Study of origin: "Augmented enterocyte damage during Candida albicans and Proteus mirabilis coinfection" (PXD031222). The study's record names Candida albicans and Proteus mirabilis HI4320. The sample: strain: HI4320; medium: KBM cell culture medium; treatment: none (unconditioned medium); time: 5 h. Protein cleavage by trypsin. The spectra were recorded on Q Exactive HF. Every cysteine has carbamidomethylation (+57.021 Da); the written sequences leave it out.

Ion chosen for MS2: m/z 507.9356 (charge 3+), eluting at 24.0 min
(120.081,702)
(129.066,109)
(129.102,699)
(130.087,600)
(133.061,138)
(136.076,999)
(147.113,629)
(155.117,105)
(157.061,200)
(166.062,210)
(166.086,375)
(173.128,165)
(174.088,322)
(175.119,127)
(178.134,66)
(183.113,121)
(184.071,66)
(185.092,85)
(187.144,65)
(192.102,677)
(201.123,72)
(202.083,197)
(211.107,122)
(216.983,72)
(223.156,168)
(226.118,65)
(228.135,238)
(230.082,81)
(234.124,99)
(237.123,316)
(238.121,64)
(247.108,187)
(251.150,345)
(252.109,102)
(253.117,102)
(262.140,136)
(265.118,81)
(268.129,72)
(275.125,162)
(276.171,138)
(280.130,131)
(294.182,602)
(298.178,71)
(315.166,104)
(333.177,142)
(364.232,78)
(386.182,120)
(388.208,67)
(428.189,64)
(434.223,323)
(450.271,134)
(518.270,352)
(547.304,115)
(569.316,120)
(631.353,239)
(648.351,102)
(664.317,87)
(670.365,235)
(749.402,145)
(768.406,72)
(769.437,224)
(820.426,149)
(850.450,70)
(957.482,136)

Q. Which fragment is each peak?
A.
- y1 +K, 147.113
- y2 +F, 294.182
- y4 +GV, 450.271
- y7 +NQQ, 820.426
- y8 +H, 957.482
- b2 +NS, 202.083
- b3 +L, 315.166
- y1-H2O, 129.102
- y1-NH3, 130.087
- y2-H2O, 276.171
- b2-H2O, 184.071
- b5-H2O, 547.304
- a2, 174.088
- internal LIH, 364.232
- internal IHH, 388.208
- internal NQQG, 428.189
- imm(F), 120.081

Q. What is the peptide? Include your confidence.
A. NSLIHHNQQGVFK (0.99)
Further peaks fit a co-eluting peptide: YTTTITADK (2+, m/z 507.26): y2 262.140, b2 265.118, y3 333.177, y4 434.223, y7 749.402, y8 850.450